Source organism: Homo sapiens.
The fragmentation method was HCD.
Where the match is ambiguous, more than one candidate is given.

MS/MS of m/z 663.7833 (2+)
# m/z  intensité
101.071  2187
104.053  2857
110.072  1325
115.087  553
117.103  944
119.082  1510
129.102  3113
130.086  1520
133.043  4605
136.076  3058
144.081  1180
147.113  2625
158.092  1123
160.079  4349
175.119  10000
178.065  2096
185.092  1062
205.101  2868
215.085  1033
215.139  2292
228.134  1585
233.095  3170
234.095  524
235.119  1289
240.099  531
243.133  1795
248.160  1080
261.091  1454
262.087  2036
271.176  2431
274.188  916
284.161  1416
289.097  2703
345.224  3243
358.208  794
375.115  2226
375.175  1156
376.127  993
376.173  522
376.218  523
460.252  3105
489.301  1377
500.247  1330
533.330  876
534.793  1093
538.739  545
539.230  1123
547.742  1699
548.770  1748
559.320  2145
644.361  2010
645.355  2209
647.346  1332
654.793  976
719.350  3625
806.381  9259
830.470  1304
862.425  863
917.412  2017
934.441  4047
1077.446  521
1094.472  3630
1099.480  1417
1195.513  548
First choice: MTC[Carbamidomethyl]QSC[Carbamidomethyl]VDAVR [99%]
Elemental formula: C50H87N17O19S3
Theoretical neutral mass: 1325.5526 Da
Share of listed intensity explained: 56%
Backbone bonds with an ion: 10 of 10
From protein: Copper chaperone for superoxide dismutase (CCS, O14618)
Location: 20-30
Precursor neutral mass: 1325.552 Da
Explained peaks: y1 = 175.119, y7 = 806.381, imm. C(cam) = 133.043, y8 = 934.441, y9 = 1094.472, y6 = 719.350, y3 = 345.224, b2 = 233.095, y4 = 460.252, a2 = 205.101, imm. M = 104.053, internal-C[Carbamidomethyl]Q = 289.097, b3-H2O = 375.115, imm. Q = 101.071, y5 = 559.320, internal-TC[Carbamidomethyl] = 262.087, y8-NH3 = 917.412, y9++ = 547.742, y1-NH3 = 158.092, y9-NH3++ = 539.230, b2-H2O = 215.085, internal-C[Carbamidomethyl]QS = 376.127, y2 = 274.188, y10 = 1195.513, y9-H2O++ = 538.739, y9-NH3 = 1077.446